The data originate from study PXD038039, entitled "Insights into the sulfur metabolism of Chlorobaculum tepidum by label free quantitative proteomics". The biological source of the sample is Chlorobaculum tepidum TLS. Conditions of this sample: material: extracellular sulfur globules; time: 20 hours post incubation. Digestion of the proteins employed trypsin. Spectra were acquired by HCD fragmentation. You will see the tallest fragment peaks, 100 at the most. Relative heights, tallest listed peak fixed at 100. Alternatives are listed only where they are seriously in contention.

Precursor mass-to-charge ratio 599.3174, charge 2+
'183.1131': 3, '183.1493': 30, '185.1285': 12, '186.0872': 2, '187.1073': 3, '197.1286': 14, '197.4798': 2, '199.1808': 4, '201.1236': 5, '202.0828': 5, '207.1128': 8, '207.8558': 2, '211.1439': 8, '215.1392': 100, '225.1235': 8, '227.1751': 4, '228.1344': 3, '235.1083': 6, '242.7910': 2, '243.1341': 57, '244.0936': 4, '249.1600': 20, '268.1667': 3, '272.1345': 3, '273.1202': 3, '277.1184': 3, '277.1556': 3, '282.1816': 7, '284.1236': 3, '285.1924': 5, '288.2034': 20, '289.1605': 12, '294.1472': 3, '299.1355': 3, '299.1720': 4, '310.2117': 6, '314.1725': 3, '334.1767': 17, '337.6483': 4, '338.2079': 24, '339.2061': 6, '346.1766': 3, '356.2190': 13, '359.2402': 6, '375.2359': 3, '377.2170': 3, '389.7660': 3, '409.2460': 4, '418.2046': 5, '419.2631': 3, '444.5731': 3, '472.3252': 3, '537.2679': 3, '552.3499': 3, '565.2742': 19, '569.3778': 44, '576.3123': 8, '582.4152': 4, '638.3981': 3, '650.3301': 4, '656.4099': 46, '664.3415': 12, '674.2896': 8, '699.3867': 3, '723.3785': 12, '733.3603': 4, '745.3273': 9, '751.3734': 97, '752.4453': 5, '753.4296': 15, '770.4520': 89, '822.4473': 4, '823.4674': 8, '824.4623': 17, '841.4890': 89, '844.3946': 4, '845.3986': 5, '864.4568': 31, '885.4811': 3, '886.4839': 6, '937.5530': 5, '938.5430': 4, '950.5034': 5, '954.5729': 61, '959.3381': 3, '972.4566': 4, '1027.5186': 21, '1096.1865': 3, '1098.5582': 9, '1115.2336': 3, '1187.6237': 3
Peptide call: VAYISVFEGGR
Chance of being right: 99%
Elemental formula: C55H84N14O16
Intensity explained: 20%
Source protein: 3-deoxy-D-manno-octulosonate 8-phosphate phosphatase (CT0087, Q8KG81)
Position in protein: 154-164
Organism: Chlorobaculum tepidum
Observed mass: 1196.620 Da
Order not shown by the fragments: G9-R11
Explained peaks:
  751.3734 y7
  864.4568 y8
  1027.5186 y9
  565.2742 y5
  334.1767 b3
  664.3415 y6
  289.1605 y3
  1098.5582 y10
  418.2046 y4
  733.3603 y7-H2O
  272.1345 y3-NH3
Probable second peptide in the scan: EILANSPLAIR (2+, m/z 598.85): b2 243.1341, y2 288.2034, b3 356.2190, y3 359.2402, y4 472.3252, y5 569.3778, y6 656.4099, y7 770.4520, y8 841.4890, y9 954.5729